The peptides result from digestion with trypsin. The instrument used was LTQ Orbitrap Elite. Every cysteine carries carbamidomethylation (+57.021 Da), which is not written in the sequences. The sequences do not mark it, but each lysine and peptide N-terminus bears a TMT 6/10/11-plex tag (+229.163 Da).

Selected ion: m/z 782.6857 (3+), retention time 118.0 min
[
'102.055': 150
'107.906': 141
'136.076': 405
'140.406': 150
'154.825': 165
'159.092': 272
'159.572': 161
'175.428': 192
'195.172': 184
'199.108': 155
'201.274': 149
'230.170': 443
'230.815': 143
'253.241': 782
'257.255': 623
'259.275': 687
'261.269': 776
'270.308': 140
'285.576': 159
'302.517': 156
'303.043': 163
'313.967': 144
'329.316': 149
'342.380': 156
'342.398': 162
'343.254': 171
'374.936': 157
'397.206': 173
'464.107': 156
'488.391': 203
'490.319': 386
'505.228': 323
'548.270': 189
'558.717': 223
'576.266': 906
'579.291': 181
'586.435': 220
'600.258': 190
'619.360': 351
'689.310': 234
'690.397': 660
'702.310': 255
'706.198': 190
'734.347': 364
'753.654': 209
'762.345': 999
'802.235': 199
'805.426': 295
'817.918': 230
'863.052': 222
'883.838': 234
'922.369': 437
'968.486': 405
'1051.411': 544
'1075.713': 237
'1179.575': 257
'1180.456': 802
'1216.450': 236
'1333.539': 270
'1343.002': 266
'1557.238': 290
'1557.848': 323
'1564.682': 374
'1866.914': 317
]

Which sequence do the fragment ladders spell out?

Given a precursor m/z of 782.6857 and a charge of 3+, the neutral mass equals 2345.035 Da.

Series: y; read from: C-terminus; start: water plus a proton (19.018):
y2 490.319: +471.301 = a gap that could be K(+229.16) + N
y3 619.360: +129.041 = E
y4 690.397: +71.037 = A
y5 805.426: +115.029 = D
y6 968.486: +163.060 = Y
Gap from the last y ion to MH+: 1377.56 = unidentified residues

The b-ion series, read from the N-terminus, with a start of 1.007 (one proton):
b2 505.228: +504.221 = a gap that could be C(+57.02) + D, after taking off the terminal +229.16
b3 576.266: +71.038 = A
b4 762.345: +186.079 = W
b5 922.369: +160.024 = C(+57.02)
b6 1051.411: +129.042 = E
b7 1180.456: +129.045 = E

Joining the ladders at b 1180.456 and y 968.486: 198.11 = a gap that could be P + T

These singly charged ions give only part of the sequence: (504.221 Da)AWCEE(198.11 Da)YDAE(471.301 Da).

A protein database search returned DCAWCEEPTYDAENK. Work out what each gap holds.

504.221 Da is [TMT6plex]-DC[Carbamidomethyl], whose residues add up to 504.221.
198.11 Da is PT, whose residues add up to 198.100.
471.301 Da is NK[TMT6plex], whose residues add up to 471.301.
The peptide's calculated mass is 2345.035 Da.

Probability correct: 99%
Peak labels: 102.055 immonium E, 136.076 immonium Y, 159.092 immonium W, 230.170 intact tag, 490.319 y(2), 505.228 b(2), 548.270 a(3), 576.266 b(3), 619.360 y(3), 690.397 y(4), 734.347 a(4), 762.345 b(4), 805.426 y(5), 922.369 b(5), 968.486 y(6), 1051.411 b(6), 1180.456 b(7)